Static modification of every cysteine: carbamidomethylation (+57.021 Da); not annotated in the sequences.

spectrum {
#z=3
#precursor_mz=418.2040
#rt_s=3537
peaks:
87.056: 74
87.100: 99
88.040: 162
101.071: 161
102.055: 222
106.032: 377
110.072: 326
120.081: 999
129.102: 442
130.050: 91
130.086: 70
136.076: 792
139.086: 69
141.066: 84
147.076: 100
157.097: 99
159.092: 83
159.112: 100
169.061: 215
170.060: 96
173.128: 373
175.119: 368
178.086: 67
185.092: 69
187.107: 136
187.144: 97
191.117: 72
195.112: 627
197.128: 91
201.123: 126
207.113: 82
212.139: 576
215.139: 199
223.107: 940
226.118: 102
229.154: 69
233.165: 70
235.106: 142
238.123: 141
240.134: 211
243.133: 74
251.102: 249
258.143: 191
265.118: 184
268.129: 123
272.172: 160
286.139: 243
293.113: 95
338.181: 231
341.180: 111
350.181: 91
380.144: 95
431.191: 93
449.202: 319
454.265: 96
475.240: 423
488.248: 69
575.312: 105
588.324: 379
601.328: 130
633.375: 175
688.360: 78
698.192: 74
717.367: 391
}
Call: EGVSYEIHYR - almost certain
Mods: none | Formula: C56H81N15O18 | Calculated monoisotopic mass: 1251.5884 Da | Precursor error: +1.4 ppm | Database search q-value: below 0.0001 | Protein match: Ependymin (epdl2, F1R8R9) | Position in protein: 80-89 | Taxon: Danio rerio
Peak labels: 136.076 -> Imm-Y, 475.240 -> y3, 717.367 -> y5, 588.324 -> y4, 175.119 -> y1, 110.072 -> Imm-H, 286.139 -> b3, 338.181 -> y2, 102.055 -> a1, 169.061 -> b2-H2O, 258.143 -> a3, 238.123 -> y3++, 268.129 -> b3-H2O, 380.144 -> int(SYE), 350.181 -> y5-H2O++

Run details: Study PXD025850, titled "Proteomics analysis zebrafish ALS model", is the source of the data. Sample source (organism): Danio rerio. Recorded for this sample: material: whole larvae; time: 6 days post fertilization. Digested with trypsin. The spectra were recorded on Q Exactive.